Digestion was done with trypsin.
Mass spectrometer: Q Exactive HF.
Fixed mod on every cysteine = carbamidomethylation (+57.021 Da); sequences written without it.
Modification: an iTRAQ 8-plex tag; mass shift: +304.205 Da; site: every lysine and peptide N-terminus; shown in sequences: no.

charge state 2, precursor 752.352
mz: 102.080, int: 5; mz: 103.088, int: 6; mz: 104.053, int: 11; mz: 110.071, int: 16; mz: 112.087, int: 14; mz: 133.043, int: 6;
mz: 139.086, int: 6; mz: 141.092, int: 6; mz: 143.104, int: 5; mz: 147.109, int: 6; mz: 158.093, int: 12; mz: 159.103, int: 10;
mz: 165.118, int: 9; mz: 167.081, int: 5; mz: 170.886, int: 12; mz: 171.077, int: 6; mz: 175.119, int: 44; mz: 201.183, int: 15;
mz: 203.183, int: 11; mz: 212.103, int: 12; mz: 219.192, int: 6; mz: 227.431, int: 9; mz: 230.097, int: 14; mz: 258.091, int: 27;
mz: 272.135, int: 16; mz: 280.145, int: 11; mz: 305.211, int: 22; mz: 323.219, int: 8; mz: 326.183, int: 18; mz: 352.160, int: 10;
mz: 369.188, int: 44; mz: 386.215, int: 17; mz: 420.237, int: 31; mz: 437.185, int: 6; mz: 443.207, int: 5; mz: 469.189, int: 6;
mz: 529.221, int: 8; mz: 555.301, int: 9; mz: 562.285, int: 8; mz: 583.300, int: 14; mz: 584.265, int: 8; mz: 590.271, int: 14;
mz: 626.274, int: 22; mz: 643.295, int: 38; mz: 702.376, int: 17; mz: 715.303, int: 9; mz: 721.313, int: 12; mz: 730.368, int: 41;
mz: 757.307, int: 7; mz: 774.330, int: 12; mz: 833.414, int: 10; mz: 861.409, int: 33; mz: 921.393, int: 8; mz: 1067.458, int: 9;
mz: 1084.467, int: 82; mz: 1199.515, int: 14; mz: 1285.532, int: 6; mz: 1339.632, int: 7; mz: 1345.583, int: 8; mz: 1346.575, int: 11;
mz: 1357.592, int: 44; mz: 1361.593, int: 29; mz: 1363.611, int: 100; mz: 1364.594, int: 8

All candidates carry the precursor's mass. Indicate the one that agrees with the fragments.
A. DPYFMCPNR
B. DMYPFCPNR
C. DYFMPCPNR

Candidate C. Series b and y, matched ions: 4 for A, 4 for B and 9 for C.

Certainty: 99%
Interpreted peaks: immonium M (104.053), immonium R-NH3 (112.087), immonium C(cam) (133.043), y1-NH3 (158.093), y1 (175.119), int. PN (212.103), int. PC (258.091), y2-NH3 (272.135), intact tag (305.211), y3-NH3 (369.188), y3 (386.215), b1 (420.237), y4-NH3 (529.221), a2 (555.301), b2 (583.300), y5-NH3 (626.274), y5 (643.295), a3 (702.376), b3 (730.368), y6-NH3 (757.307), y6 (774.330), a4 (833.414), b4 (861.409), y8 (1084.467)